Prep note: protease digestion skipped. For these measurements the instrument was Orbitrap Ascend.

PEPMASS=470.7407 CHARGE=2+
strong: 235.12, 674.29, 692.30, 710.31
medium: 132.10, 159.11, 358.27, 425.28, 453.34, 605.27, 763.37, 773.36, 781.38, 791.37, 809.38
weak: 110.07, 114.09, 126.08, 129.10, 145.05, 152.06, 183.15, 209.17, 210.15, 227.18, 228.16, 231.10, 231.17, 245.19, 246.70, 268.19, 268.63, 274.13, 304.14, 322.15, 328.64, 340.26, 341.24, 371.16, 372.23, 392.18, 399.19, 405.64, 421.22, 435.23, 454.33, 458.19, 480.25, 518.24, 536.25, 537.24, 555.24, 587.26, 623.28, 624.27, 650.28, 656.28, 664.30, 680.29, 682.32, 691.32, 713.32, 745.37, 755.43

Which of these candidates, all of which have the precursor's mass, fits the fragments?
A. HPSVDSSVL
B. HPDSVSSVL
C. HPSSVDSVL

A, i.e. HPSVDSSVL.

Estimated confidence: 99%
Labelled peaks: [(110.07, "imm. H"), (114.09, "y1-H2O"), (132.10, "y1"), (231.17, "y2"), (235.12, "b2"), (268.63, "b5^2"), (304.14, "b3-H2O"), (322.15, "b3"), (399.19, "int. PSVD"), (421.22, "b4"), (518.24, "b5-H2O"), (536.25, "b5"), (605.27, "b6-H2O"), (623.28, "b6"), (682.32, "a7"), (692.30, "b7-H2O"), (710.31, "b7"), (781.38, "a8"), (791.37, "b8-H2O"), (809.38, "b8")]